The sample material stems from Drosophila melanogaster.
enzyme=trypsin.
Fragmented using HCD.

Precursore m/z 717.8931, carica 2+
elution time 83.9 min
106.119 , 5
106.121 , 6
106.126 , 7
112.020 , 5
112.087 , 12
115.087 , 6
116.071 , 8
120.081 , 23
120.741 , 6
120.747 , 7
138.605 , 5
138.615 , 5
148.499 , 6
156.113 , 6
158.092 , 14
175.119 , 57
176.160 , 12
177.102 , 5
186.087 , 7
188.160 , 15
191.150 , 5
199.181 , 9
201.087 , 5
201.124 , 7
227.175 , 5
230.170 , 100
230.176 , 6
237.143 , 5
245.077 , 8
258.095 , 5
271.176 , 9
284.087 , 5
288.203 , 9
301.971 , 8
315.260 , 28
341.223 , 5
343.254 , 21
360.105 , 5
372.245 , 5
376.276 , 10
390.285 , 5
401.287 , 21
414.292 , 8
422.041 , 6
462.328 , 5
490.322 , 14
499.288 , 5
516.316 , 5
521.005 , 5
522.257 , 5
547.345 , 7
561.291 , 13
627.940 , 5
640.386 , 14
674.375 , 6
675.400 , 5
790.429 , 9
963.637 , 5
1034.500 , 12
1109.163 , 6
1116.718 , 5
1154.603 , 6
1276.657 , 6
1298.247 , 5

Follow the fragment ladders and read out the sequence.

Precursor m/z = 717.8931, charge = 2+, neutral mass = 1433.772 Da.

In the y series, reading runs from the C-terminus and begins at water plus a proton (19.018):
y1 175.119: +156.101 = R
y2 288.203: +113.084 = L/I
y3 401.287: +113.084 = L/I
y4 516.316: +115.029 = D
From the last y ion up to MH+: 918.46 = unidentified residues

b series, read from the N-terminus, beginning at a proton (1.007):
b1 343.254: +342.247 = L/I with the terminal +229.16
b2 490.322: +147.068 = F
b3 547.345: +57.023 = G
b4 675.400: +128.055 = Q
b5 790.429: +115.029 = D
b7 1034.500: +244.071 = a gap, perhaps D + E, or M(+15.99) + P
Whole peptide (MH+, less water) minus the last b ion: 382.27 = unidentified residues

Across the two ladders, b 790.429 to the complement of y 516.316: 129.04 = E

The match is [TMT6plex]-LFGQDEDLLR (calculated mass 1433.772 Da). Telling L from I takes more than these masses.

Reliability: 0.99
Peaks accounted for: y1+ (175.119); y2+ (288.203); y3+ (401.287); y4+ (516.316); b1+ (343.254); b2+ (490.322); b3+ (547.345); b4+ (675.400); b5+ (790.429); b7+ (1034.500); y1-NH3+ (158.092); y2-NH3+ (271.176); y4-NH3+ (499.288); a1+ (315.260); a2+ (462.328); internal DED (360.105); immonium R-NH3 (112.087); immonium F (120.081); tag ion (230.170)